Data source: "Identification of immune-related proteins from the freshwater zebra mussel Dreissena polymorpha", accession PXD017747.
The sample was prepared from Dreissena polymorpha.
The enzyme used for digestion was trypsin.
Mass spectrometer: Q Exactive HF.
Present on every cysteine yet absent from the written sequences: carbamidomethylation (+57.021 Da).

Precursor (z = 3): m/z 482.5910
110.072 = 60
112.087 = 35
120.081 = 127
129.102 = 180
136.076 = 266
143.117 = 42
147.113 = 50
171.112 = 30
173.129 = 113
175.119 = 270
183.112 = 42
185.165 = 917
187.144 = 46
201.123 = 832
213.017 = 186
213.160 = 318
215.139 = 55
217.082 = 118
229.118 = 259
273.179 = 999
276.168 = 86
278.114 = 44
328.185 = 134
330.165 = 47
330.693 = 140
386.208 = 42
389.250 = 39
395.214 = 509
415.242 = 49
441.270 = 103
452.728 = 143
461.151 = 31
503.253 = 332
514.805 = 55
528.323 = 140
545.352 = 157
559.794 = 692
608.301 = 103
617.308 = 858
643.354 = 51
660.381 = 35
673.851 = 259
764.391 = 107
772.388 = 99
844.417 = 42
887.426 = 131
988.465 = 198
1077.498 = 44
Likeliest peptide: VLDITDEDIRTR
Conf.: 0.99
Mods: none; Chemical formula: C60H104N18O23; Precursor mass error: -0.7 ppm; Explained intensity: 85%; Cleavages seen: 10 of 11; Observed mass: 1444.751 Da; Stretches of unproven order: I9-R10
What each peak is: 112.087 = imm(R-17) | 175.119 = y1 | 185.165 = a2 | 187.144 = int IT-28 | 201.123 = int LD-28 | 213.160 = b2 | 215.139 = int IT | 217.082 = int TD | 229.118 = int LD | 273.179 = y4^2 | 276.168 = y2 | 328.185 = b3 | 330.165 = int DIT | 330.693 = y5^2 | 386.208 = y6-18^2 | 395.214 = y6^2 | 415.242 = y3-17 | 441.270 = b4 | 452.728 = y7^2 | 461.151 = int TDED | 503.253 = y8^2 | 528.323 = y4-17 | 545.352 = y4 | 559.794 = y9^2 | 608.301 = y10-18^2 | 617.308 = y10^2 | 643.354 = y5-17 | 660.381 = y5 | 673.851 = y11^2 | 772.388 = y6-17 | 887.426 = y7-17 | 988.465 = y8-17